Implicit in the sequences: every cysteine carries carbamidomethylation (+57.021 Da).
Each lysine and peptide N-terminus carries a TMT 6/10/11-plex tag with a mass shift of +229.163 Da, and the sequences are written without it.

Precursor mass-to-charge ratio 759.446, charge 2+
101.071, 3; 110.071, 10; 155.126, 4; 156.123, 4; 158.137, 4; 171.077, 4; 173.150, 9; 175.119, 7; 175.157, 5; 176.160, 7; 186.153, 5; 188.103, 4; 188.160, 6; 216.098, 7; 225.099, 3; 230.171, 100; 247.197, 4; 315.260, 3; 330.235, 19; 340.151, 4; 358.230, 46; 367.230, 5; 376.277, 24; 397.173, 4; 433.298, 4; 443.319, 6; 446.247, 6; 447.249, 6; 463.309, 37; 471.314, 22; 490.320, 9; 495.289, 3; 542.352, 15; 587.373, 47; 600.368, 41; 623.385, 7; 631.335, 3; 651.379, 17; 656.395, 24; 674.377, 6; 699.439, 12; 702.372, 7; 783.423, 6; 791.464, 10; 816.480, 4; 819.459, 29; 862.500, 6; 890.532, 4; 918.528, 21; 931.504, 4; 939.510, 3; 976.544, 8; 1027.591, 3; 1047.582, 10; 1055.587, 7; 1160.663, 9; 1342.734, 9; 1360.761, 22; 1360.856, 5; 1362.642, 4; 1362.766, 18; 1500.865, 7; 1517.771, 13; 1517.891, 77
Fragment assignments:
230.171  intact tag
1517.891  parent
358.230  b1
600.368  y3
463.309  y2
819.459  b5
656.395  b4
376.277  y1
471.314  b2
918.528  b6
330.235  a1
542.352  b3
699.439  y4
110.071  imm(H)
1047.582  y7
791.464  a5
1160.663  y8
976.544  y6
1055.587  b7
443.319  a2
862.500  y5
890.532  a6
1027.591  a7
101.071  imm(Q)
225.099  internal-HS
Rank 1: QLANYVHSK
Probability correct: 99%
PTMs: only the fixed ones
Molecular formula: C63[13C]8H114N16[15N]2O18
Theoretical neutral mass: 1516.8768 Da
Intensity explained: 65%
Protein: Alpha-galactosidase A (GLA, P06280)
Precursor neutral mass: 1516.877 Da

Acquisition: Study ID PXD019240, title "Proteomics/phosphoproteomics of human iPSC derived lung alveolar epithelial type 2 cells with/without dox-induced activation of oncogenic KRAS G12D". Sample source (organism): Homo sapiens. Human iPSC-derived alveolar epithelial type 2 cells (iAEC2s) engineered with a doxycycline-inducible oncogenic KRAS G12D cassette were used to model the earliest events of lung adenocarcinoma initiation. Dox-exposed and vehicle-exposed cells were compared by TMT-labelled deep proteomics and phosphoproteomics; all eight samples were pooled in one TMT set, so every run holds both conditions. Recorded for this sample: strain: iPSC line with NKX2-1 GFP and SFTPC tdTomato reporters; material: iPSC-derived alveolar epithelial type 2 cells; genotype: doxycycline-inducible KRAS G12D in AAVS1; extract: whole proteome; tmt mix: doxycycline vs vehicle. Cleaved with trypsin. The peptides were measured on Q Exactive HF-X. Peaks come from MaxQuant's processed lists, in which most multiply charged fragments are given as 1+.